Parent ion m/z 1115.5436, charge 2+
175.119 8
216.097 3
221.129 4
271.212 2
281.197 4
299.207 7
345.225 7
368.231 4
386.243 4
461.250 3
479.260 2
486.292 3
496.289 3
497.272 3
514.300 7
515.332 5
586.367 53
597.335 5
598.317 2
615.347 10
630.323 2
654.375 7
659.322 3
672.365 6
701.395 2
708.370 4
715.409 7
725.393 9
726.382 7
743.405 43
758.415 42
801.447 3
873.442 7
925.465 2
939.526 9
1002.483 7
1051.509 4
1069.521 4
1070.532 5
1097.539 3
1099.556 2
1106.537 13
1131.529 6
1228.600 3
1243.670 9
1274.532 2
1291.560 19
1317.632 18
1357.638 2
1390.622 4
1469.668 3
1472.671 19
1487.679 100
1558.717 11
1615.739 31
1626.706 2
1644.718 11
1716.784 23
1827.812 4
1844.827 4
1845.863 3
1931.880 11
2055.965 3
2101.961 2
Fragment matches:
175.119 y1+
216.097 internal SQ
271.212 a3+
281.197 b3-H2O+
299.207 b3+
345.225 y3+
368.231 b4-H2O+
386.243 b4+
496.289 b5-H2O+
497.272 b5-NH3+
514.300 b5+
515.332 y5+
586.367 y6+
597.335 b6-H2O+
598.317 b6-NH3+
615.347 b6+
672.365 b7+
701.395 y7+
715.409 a8+
725.393 b8-H2O+
726.382 b8-NH3+
743.405 b8+
758.415 y8+
873.442 y9+
939.526 b10+
1002.483 y10+
1099.556 b11+
1106.537 precursor-H2O++
1131.529 y11+
1228.600 b12+
1274.532 y12-NH3+
1291.560 y12+
1357.638 b13+
1390.622 y13+
1469.668 y14-H2O+
1472.671 b14+
1487.679 y14+
1558.717 y15+
1615.739 y16+
1626.706 b16-H2O+
1644.718 b16+
1716.784 y17+
1827.812 y18-NH3+
1931.880 y19+
2055.965 b21+
Peptide candidates: {"KGISQTGAPVC[Carbamidomethyl]EEDGDAGLGIR": "high, 99%"}
Modifications: carbamidomethylation on C11
Molecular formula: C91H152N28O35S
Monoisotopic mass: 2229.0696 Da
Precursor error: +1.4 ppm
Share of listed intensity explained: 86%
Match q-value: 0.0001
Neutral mass: 2229.073 Da

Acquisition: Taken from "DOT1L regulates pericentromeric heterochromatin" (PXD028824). The material is from Mus musculus. The study asks how the histone methyltransferase DOT1L promotes transcription of pericentromeric major satellite repeats in mouse embryonic stem cells and embryos. A co-immunoprecipitation of HA-tagged DOT1L from embryonic stem cells was analysed by mass spectrometry to identify interacting proteins such as the chromatin remodeler SMARCA5. The sample: material: embryonic stem cells. The digestion used trypsin. Source instrument: Q Exactive Plus.